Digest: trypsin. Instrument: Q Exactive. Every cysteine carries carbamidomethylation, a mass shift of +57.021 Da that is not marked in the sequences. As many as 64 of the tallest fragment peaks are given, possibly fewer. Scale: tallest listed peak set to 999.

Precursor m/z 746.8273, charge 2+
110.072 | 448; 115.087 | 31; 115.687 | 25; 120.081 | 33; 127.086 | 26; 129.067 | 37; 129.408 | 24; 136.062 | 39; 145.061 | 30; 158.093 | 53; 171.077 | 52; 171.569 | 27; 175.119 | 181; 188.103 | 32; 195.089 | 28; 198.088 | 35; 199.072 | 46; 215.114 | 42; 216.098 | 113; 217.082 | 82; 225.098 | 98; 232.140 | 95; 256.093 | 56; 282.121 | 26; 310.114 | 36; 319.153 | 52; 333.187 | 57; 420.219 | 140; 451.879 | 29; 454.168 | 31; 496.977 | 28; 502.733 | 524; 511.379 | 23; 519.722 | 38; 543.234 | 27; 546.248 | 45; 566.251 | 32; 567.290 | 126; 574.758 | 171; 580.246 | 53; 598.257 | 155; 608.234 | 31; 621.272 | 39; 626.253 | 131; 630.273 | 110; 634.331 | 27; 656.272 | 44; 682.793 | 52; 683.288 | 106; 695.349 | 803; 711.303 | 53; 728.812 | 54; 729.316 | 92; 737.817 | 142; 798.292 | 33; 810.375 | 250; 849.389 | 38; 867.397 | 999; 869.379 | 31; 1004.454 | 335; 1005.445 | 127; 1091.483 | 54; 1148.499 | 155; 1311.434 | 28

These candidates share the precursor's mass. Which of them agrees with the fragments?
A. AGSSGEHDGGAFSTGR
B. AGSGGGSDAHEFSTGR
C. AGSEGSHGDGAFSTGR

Answer: C, AGSEGSHGDGAFSTGR.

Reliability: 0.99
Identified fragments: {"110.072": "immonium H", "120.081": "immonium F", "129.067": "b2", "145.061": "internal GS", "158.093": "y1-NH3", "175.119": "y1", "188.103": "a3", "195.089": "internal HG", "198.088": "b3-H2O", "199.072": "internal SE-H2O", "215.114": "y2-NH3", "216.098": "b3", "217.082": "internal SE", "225.098": "internal SH", "232.140": "y2", "282.121": "internal GSH", "310.114": "internal HGD", "333.187": "y3", "420.219": "y4", "502.733": "y10(2+)", "546.248": "y11(2+)", "566.251": "y12-NH3(2+)", "567.290": "y5", "574.758": "y12(2+)", "598.257": "a7", "608.234": "b7-H2O", "626.253": "b7", "630.273": "y13-H2O(2+)", "682.793": "y14(2+)", "695.349": "y7", "711.303": "y15(2+)", "737.817": "prec-H2O(2+)", "798.292": "b9", "810.375": "y8", "849.389": "y9-H2O", "867.397": "y9", "1004.454": "y10", "1091.483": "y11", "1148.499": "y12"}